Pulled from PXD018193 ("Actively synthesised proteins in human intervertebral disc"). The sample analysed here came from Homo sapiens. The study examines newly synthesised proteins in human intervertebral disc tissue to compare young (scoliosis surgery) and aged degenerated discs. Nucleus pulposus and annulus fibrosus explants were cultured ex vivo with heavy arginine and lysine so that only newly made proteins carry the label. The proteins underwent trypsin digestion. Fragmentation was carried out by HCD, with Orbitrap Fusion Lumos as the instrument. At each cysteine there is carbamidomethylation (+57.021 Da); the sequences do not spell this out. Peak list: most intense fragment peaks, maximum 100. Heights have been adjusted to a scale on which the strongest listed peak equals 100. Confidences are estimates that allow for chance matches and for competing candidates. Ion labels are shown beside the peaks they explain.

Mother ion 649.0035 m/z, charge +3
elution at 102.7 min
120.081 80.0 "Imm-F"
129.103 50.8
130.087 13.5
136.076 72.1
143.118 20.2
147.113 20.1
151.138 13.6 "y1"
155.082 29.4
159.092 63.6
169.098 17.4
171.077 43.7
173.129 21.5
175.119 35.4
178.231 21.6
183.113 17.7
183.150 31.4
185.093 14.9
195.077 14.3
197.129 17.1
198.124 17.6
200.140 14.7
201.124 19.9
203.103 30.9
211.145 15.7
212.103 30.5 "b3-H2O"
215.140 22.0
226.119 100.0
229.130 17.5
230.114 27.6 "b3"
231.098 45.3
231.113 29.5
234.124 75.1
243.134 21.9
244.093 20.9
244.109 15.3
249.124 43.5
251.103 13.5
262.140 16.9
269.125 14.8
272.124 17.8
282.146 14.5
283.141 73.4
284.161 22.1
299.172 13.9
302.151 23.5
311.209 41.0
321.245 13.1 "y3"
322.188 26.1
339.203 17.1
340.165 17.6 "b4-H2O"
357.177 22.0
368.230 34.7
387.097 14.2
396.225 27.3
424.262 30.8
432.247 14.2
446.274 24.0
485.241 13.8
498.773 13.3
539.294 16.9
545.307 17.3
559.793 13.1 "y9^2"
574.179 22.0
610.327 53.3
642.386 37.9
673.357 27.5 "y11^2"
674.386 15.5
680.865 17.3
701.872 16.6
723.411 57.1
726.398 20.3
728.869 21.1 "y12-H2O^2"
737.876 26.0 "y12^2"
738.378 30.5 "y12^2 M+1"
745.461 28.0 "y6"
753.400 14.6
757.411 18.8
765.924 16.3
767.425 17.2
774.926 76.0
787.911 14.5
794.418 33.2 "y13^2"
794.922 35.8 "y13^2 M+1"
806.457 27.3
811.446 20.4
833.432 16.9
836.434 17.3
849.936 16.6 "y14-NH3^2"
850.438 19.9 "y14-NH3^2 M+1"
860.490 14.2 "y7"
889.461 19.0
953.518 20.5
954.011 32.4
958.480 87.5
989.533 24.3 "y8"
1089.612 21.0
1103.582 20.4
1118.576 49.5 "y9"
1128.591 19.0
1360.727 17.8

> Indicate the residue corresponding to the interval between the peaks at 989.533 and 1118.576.
The residue mass of glutamate (E) is 129.043, which matches the gap of 129.043.

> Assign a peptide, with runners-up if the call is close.
AGTQIENIEEDFR(+6.02)DGLK(+4.03) 99%

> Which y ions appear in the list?
y1, y3, y6, y7, y8, y9, y11, y12 and y13.

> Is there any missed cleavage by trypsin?
Zero missed sites.

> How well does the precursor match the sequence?
That is an error of +2.7 ppm, since the calculated m/z is 649.0017.